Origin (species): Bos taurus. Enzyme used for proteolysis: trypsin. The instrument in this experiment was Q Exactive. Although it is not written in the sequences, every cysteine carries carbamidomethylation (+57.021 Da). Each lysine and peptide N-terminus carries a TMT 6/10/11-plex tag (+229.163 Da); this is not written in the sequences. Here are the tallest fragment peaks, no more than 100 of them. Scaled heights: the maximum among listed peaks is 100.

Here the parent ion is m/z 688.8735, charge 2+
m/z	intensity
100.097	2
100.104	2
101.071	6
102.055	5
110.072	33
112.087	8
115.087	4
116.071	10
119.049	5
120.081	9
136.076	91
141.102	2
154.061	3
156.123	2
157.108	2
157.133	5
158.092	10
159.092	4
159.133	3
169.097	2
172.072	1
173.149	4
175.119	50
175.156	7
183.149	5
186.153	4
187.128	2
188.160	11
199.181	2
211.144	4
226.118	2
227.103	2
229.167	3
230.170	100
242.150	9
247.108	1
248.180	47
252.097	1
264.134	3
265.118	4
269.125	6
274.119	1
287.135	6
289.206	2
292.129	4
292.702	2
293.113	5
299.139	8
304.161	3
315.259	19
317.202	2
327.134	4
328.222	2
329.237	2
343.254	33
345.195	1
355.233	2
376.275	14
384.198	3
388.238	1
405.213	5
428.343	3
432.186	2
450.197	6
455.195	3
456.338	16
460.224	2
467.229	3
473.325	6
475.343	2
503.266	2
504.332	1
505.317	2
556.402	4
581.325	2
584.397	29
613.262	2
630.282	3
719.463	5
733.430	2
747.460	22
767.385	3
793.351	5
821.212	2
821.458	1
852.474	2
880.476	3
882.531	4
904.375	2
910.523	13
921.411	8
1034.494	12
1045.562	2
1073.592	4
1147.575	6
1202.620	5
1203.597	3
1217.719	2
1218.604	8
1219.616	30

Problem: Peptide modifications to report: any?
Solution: Nope.

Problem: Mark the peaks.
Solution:
  175.119 y1 +R
  304.161 y2 +E
  467.229 y3 +Y
  630.282 y4 +Y
  793.351 y5 +Y
  921.411 y6 +Q
  1034.494 y7 +I
  343.254 b1 +L
  456.338 b2 +I
  584.397 b3 +Q
  747.460 b4 +Y
  910.523 b5 +Y
  1073.592 b6 +Y
  1202.620 b7 +E
  157.108 y1-H2O
  158.092 y1-NH3
  287.135 y2-NH3
  450.197 y3-NH3
  613.262 y4-NH3
  904.375 y6-NH3
  315.259 a1
  428.343 a2
  556.402 a3
  719.463 a4
  882.531 a5
  242.150 internal IQ
  264.134 internal QY-CO
  265.118 internal YE-CO
  292.129 internal QY
  293.113 internal YE
  299.139 internal YY-CO
  327.134 internal YY
  405.213 internal IQY
  455.195 internal QYY
  101.071 imm. Q
  102.055 imm. E
  112.087 imm. R-NH3
  136.076 imm. Y
  230.170 cleaved tag

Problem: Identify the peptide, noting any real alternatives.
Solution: LIQYYYER (very high)

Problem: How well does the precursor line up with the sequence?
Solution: Since the calculated m/z is 688.8742, the error works out to -1.0 ppm.